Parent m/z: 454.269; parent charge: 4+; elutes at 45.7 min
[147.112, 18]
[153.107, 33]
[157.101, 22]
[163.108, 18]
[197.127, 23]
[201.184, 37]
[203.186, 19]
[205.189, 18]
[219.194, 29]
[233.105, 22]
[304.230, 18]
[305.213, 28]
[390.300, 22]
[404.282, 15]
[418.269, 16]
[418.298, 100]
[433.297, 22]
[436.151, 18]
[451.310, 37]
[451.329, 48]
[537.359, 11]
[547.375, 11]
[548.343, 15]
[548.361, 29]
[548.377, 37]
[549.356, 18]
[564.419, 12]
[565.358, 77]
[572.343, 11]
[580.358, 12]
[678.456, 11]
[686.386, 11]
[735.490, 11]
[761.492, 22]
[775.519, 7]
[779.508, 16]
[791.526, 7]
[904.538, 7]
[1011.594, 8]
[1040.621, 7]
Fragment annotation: 451.310 = y1 +K(itraq8), 548.377 = y2 +P, 904.538 = y5 +EIN, 418.298 = b1 +(itraq8)-L, 565.358 = b2 +F, 678.456 = b3 +L, 779.508 = b4 +T, 761.492 = b4-H2O, 390.300 = a1, 305.213 = intact tag
Top candidate: (itraq8)-LFLTMEINPK(itraq8), probability 99%
Modified residues: an iTRAQ 8-plex tag on the N-terminus and an iTRAQ 8-plex tag on K10; Chemical formula: C70[13C]14H140N18[15N]2O21S; Monoisotopic mass: 1813.0633 Da; Intensity explained: 39%; Source protein: AAA+ ATPase domain-containing protein (DYNC1H1, A0ABI7XU61); Position in protein: 4124-4133; Taxon: Felis catus; Stretches of unproven order: E6-N8

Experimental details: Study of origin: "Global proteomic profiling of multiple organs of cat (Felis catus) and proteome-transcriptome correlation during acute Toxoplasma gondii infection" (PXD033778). This one is from Felis catus. Conditions of this sample: time: 7 days post-infection. The sample was digested using trypsin. The peptides were measured on TripleTOF 5600.